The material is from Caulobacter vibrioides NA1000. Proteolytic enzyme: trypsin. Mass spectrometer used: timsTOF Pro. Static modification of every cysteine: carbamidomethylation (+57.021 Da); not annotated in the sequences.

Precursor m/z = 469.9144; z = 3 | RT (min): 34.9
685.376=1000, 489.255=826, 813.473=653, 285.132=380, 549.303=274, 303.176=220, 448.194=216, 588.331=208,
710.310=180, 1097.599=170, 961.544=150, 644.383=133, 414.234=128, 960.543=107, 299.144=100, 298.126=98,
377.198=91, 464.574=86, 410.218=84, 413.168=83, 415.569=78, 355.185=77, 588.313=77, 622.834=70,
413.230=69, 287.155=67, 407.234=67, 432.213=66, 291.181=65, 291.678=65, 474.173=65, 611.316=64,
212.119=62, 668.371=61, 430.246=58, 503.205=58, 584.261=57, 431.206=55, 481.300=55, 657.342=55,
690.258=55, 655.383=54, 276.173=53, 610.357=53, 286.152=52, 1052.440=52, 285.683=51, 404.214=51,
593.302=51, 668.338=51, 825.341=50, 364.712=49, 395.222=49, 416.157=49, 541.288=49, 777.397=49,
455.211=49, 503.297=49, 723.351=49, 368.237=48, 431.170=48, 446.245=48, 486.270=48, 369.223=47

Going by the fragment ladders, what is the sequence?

The uncharged mass of the precursor at m/z 469.9144 (3+) is 1406.721 Da.

y ions, from the C-terminus, starting at water plus a proton (19.018):
y2 303.176: +284.158 = a gap consistent with Q + R
y3 489.255: +186.079 = W
y4 588.331: +99.076 = V
y5 685.376: +97.045 = P
y6 813.473: +128.097 = K
y7 960.543: +147.070 = F
y8 1097.599: +137.056 = H
Mass difference, last y ion to MH+: 310.13 = a gap consistent with F + Y

b ladder, starting at 1.007 for a proton, read from the N-terminus:
b(n) 448.194: +447.187 = a gap of unknown composition
b(n) 723.351: +275.157 = a gap consistent with F + K

Together the steps give (310.13 Da)HFKPVW(284.158 Da), with each open stretch written as its mass.

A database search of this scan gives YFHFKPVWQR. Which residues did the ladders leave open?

YF accounts for the 310.13 gap (calc. 310.132).
QR accounts for the 284.158 gap (calc. 284.160).
Whole peptide: calculated 1406.725 Da, measured 1406.721.

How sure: firm
Fragment matches: y2 303.176 | y3 489.255 | y4 588.331 | y5 685.376 | y6 813.473 | y6^2 407.234 | y7 960.543 | y8 1097.599 | y8^2 549.303 | y9^2 622.834 | b3 448.194 | b5 723.351 | y2-NH3 286.152 | y5-NH3 668.338 | internal-FH 285.132 | internal-HFK 413.230